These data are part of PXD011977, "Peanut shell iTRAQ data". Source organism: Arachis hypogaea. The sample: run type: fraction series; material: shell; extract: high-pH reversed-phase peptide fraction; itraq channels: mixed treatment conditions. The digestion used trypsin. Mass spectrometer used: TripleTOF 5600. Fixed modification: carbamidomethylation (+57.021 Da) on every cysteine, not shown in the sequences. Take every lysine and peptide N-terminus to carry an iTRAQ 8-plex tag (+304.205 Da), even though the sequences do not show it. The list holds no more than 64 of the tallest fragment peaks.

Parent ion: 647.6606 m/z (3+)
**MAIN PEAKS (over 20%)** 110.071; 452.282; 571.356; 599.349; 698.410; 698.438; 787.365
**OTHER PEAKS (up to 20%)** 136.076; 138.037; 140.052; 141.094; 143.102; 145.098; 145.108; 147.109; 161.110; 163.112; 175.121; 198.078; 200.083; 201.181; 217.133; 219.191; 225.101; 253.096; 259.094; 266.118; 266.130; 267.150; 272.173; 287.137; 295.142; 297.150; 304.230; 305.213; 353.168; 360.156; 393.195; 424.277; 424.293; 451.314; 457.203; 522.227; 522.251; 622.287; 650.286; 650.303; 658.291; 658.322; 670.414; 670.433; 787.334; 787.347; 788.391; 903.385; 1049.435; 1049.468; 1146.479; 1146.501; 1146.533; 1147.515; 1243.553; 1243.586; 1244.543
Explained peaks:
452.282 b1
599.349 b2
571.356 a2
110.071 immonium H
698.410 b3
622.287 y10++
305.213 whole tag
424.293 a1
1146.501 y9
650.286 y5
360.156 int. PFD
670.414 a3
1243.553 y10
522.227 y4
1049.435 y8
287.137 y2-NH3
787.347 y6
Best candidate: FFVPPFDHQSMRE
Reliability: almost certain, 99%
Elemental formula: C83[13C]7H129N22[15N]O23S
Calculated monoisotopic mass: 1939.9558 Da
Matched intensity: 48%
Bond coverage: 8 of 12
Peptide ends: one end was not made by the enzyme
Order taken from the database: F6-D7, S10-E13